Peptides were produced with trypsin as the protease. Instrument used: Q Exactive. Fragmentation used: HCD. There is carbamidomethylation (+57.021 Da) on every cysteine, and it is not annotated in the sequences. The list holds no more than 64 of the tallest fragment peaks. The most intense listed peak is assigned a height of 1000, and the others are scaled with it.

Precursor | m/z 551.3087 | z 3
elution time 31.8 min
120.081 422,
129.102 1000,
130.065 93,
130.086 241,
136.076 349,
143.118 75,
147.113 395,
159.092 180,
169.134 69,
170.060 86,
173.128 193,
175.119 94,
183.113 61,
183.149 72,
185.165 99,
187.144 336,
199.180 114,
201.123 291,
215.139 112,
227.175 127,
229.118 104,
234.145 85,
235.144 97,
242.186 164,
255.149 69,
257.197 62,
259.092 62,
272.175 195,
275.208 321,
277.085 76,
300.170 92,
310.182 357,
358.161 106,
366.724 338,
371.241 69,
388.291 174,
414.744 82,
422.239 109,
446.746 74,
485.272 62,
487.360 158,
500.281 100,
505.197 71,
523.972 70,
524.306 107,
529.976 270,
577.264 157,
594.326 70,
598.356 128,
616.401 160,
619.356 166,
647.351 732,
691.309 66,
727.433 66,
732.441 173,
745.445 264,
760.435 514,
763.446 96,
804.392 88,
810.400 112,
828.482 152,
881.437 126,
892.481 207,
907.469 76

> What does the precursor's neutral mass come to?
Neutral mass = 3 × (m/z − 1.00728) = 1650.904 Da.

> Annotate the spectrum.
* 147.113 = y1 +K
* 275.208 = y2 +K
* 388.291 = y3 +I
* 487.360 = y4 +V
* 616.401 = y5 +E
* 745.445 = y6 +E
* 892.481 = y7 +M(ox)
* 446.746 = y7++
* 215.139 = b2 +TL
* 371.241 = b3 +R
* 500.281 = b4 +E
* 647.351 = b5 +F
* 760.435 = b6 +I
* 907.469 = b7 +M(ox)
* 129.102 = y1-H2O
* 130.086 = y1-NH3
* 257.197 = y2-H2O
* 727.433 = y6-H2O
* 828.482 = y7-CH4SO
* 414.744 = y7-CH4SO++
* 187.144 = a2
* 619.356 = a5
* 732.441 = a6
* 529.976 = parent-CH4SO+++
* 358.161 = internal-EEV
* 505.197 = internal-M(ox)EEV
* 120.081 = imm. F

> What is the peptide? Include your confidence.
TLREFIM(ox)EEVIKK [0.99]

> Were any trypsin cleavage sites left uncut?
After R3 and K12; 2 in total.

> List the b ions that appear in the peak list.
b2, b3, b4, b5, b6 and b7.

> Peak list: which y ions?
y1, y2, y3, y4, y5, y6 and y7.

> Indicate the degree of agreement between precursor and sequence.
The calculated m/z comes out at 551.3078, for an error of +1.7 ppm.